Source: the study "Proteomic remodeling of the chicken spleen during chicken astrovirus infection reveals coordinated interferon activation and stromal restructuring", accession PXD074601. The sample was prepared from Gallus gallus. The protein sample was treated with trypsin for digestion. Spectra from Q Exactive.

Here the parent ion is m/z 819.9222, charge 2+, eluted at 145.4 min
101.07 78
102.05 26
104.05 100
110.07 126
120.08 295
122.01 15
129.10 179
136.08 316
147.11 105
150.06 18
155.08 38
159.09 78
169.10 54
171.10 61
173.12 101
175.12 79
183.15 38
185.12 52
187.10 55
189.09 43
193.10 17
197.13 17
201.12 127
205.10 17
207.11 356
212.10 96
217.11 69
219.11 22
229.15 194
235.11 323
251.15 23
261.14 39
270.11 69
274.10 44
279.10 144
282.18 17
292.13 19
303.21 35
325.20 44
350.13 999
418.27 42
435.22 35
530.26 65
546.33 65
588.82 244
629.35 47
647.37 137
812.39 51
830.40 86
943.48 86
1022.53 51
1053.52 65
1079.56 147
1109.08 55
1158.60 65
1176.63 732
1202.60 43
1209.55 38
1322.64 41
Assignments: 101.07 (imm. Q) | 120.08 (imm. F) | 136.08 (imm. Y) | 147.11 (y1+) | 155.08 (internal PG) | 201.12 (internal LS) | 207.11 (a2+) | 235.11 (b2+) | 270.11 (internal PGD) | 279.10 (internal YD) | 350.13 (b3+) | 418.27 (y4+) | 530.26 (internal PGDFL) | 546.33 (y5+) | 588.82 (y11++) | 629.35 (y6-H2O+) | 647.37 (y6+) | 1079.56 (y10+) | 1158.60 (y11-H2O+) | 1176.63 (y11+)
Assignment: AYDLPGDFLTQALSK (almost certain, 99%)
Modifications: none
Theoretical neutral mass: 1637.8301 Da
Bond coverage: 8 of 14
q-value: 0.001
Protein match: E3 UFM1-protein ligase 1 (UFL1, Q5ZMG1)
Position in protein: 145-159
Species: Gallus gallus
Order not fixed by the main ion series: A1-Y2, G6-L9, A12-S14